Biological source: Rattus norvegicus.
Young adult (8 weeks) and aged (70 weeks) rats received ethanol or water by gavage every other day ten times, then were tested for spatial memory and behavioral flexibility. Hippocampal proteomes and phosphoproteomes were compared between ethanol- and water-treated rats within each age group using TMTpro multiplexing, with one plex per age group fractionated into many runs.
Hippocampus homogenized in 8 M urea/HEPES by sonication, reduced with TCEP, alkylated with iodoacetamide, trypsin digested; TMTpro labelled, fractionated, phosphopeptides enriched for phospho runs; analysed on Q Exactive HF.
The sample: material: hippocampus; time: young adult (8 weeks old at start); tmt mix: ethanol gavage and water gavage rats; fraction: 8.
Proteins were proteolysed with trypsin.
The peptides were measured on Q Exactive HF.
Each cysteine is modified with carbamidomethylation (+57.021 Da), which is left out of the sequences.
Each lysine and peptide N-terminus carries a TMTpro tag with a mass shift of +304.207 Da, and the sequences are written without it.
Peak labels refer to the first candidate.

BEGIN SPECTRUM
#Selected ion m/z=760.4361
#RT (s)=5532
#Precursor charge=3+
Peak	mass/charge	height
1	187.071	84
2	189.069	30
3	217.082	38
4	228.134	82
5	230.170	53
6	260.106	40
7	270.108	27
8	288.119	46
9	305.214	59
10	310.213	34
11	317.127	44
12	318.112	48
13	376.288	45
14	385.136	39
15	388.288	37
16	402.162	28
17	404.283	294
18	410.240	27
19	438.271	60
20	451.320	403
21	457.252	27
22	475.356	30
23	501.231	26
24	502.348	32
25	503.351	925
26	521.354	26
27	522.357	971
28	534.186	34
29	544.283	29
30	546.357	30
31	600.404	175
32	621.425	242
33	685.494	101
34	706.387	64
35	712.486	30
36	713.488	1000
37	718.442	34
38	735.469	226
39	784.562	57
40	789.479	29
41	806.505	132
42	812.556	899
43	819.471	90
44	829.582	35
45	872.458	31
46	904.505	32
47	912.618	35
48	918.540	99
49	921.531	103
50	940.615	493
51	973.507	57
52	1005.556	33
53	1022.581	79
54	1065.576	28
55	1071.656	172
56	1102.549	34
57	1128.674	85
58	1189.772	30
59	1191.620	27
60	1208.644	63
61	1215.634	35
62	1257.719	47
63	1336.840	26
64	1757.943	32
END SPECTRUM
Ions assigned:
y1: 451.320
y2: 522.357
y3: 621.425
y4: 735.469
y5: 806.505
y6: 921.531
y7: 1022.581
y9: 1208.644
b1: 404.283
b2: 503.351
b3: 600.404
b4: 713.488
b5: 812.556
b6: 940.615
b7: 1071.656
b8: 1128.674
b9: 1257.719
b14: 1757.943
y4-NH3: 718.442
y5-NH3: 789.479
y6-NH3: 904.505
y7-NH3: 1005.556
y9-NH3: 1191.620
a1: 376.288
a2: 475.356
a4: 685.494
a5: 784.562
a6: 912.618
internal GE: 187.071
internal MG: 189.069
internal TD: 217.082
internal VQ: 228.134
internal QM: 260.106
internal GET-H2O: 270.108
internal GET: 288.119
internal VPL: 310.213
internal QMG: 317.127
internal MGE: 318.112
internal TDAN: 402.162
internal PLVQ: 438.271
cleaved tag: 305.214
Putative IDs: {"VVPLVQMGETDANVAK": "99%"}
Modifications: only the fixed ones; Molecular formula: C88[13C]14H173N21[15N]4O30S; Calculated monoisotopic mass: 2278.2852 Da; Mass error: +0.6 ppm; Explained intensity: 89%; Cleavages seen: 15 of 15; Protein: Metabolism of cobalamin associated B (Mmab, A0ABK0L5G5); Residues: 190-205; Organism: Rattus norvegicus; Observed mass: 2278.286 Da; Residues the ladder does not order: none